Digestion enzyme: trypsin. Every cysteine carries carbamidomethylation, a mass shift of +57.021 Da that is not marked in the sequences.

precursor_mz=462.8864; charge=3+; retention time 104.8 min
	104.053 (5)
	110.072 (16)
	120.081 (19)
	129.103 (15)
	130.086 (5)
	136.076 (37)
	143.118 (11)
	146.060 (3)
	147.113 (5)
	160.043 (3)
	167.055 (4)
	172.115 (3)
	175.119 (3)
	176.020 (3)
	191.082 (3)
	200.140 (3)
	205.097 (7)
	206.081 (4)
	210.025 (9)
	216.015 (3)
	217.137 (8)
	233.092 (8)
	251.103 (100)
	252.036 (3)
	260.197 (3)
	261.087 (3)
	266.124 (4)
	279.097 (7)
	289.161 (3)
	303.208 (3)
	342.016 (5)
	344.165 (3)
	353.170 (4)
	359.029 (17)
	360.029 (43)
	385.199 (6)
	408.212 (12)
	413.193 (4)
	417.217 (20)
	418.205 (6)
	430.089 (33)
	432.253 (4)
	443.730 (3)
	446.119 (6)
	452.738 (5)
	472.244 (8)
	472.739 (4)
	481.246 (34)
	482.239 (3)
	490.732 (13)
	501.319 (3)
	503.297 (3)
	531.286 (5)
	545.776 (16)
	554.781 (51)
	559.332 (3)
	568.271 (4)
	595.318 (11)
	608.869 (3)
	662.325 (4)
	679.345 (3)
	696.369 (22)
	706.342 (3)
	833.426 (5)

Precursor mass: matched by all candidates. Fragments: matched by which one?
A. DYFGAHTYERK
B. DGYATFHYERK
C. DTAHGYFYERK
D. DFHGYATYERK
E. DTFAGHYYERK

Chosen: A (DYFGAHTYERK).

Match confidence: confident
Marked peaks: {"y1": 147.113, "y3": 432.253, "y4": 595.318, "y5": 696.369, "y6": 833.426, "y6^2+": 417.217, "y7^2+": 452.738, "y8^2+": 481.246, "y9^2+": 554.781, "b2": 279.097, "y1-H2O": 129.103, "y1-NH3": 130.086, "y4-H2O^2+": 289.161, "y5-NH3": 679.345, "y6-H2O^2+": 408.212, "y7-H2O^2+": 443.730, "y8-H2O^2+": 472.244, "y9-H2O^2+": 545.776, "b2-H2O": 261.087, "a2": 251.103, "int. FG": 205.097, "int. GAH": 266.124, "int. FGAH": 413.193, "Imm-H": 110.072, "Imm-F": 120.081, "Imm-Y": 136.076}